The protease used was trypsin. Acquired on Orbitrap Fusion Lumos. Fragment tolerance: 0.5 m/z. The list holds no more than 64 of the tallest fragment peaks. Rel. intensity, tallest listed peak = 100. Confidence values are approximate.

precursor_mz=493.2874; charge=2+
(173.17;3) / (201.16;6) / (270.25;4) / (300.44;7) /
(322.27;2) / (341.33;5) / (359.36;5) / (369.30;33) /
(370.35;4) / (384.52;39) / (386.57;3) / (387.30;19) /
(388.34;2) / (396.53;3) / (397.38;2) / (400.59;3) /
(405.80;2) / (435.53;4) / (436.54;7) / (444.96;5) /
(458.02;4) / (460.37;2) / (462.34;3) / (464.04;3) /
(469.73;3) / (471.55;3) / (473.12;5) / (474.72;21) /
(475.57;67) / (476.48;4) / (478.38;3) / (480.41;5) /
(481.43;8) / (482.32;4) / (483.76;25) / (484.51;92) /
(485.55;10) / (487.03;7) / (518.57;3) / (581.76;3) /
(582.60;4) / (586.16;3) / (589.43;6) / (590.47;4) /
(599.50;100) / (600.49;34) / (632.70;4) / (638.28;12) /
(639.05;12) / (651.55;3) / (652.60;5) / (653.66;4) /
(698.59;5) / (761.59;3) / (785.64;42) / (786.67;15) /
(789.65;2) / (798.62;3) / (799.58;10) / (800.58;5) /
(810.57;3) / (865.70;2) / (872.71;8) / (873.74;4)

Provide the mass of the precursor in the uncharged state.
Neutral mass: 984.560 Da; formula: (m/z − 1.00728) × 2.

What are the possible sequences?
1) ISSVPVVER [98%]

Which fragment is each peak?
{"y(5)": 599.50, "y(7)": 785.64, "y(7)-H2O^2": 384.52, "y(5) iso1": 600.49, "b(4)-H2O": 369.30, "b(4)": 387.30, "y(7) iso1": 786.67, "y(8)": 872.71, "b(2)": 201.16, "y(6)": 698.59, "b(3)-H2O": 270.25, "b(4)-H2O iso1": 370.35, "y(8) iso1": 873.74, "b(4) iso1": 388.34}

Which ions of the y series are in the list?
y5, y6, y7 and y8.

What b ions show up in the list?
b2 and b4.

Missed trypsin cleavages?
Zero.

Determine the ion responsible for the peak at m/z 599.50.
The annotation at m/z 599.50 is y(5), which stands for the last 5 residues (PVVER), charge 1+.